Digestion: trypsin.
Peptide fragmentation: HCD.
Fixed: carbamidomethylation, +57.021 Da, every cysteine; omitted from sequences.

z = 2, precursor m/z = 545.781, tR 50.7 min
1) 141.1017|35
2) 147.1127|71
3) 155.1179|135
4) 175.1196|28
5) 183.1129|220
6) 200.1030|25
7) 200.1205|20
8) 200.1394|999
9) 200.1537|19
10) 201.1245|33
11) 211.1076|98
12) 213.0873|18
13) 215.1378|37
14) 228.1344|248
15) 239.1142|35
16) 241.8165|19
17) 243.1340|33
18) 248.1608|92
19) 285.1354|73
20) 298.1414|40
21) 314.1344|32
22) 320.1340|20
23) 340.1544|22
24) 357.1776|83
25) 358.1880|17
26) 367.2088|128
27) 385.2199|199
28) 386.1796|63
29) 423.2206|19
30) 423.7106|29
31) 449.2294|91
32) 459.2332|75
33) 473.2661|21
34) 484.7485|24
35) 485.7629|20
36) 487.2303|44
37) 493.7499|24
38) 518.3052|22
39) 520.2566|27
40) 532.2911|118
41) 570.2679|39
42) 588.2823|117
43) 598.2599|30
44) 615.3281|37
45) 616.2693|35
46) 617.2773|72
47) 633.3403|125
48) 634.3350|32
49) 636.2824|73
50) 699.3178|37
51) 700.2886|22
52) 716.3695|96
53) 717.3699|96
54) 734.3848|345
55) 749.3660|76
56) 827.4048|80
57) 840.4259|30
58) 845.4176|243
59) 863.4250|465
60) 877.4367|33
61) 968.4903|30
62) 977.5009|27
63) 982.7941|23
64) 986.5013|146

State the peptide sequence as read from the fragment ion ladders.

The uncharged mass of the precursor at m/z 545.781 (2+) is 1089.547 Da.

The y ions, taken from the C-terminus, build up from water plus a proton (19.018):
y1 147.1127: +128.0949 = K
y2 248.1608: +101.0481 = T
y3 385.2199: +137.0591 = H
y4 532.2911: +147.0712 = F
y5 633.3403: +101.0492 = T
y6 734.3848: +101.0445 = T
y7 863.4250: +129.0402 = E
Difference between MH+ and the last y ion: 227.13 = a gap that could be A + R, or L/I + N, or Q + V

Here is the b series, read from the N-terminus and starting from a proton (1.007):
b2 228.1344: +227.1271 = a gap that could be A + R, or L/I + N, or Q + V
b3 357.1776: +129.0432 = E

Combined: [gap 227.1271]ETTFHTK. These steps give only the mass of each gap.

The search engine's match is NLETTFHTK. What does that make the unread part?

NL weighs 227.127, for the gap of 227.1271.
The whole peptide comes to 1089.545 Da, against 1089.547 measured.

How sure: almost certain, 99%
Interpreted peaks:
- 147.1127: y1
- 200.1394: a2
- 211.1076: b2-NH3
- 215.1378: LE-CO internal
- 228.1344: b2
- 239.1142: HT internal
- 243.1340: LE internal
- 248.1608: y2
- 285.1354: FH internal
- 340.1544: b3-NH3
- 357.1776: b3
- 367.2088: y3-H2O
- 385.2199: y3
- 386.1796: TFH internal
- 487.2303: TTFH internal
- 532.2911: y4
- 615.3281: y5-H2O
- 633.3403: y5
- 716.3695: y6-H2O
- 734.3848: y6
- 845.4176: y7-H2O
- 863.4250: y7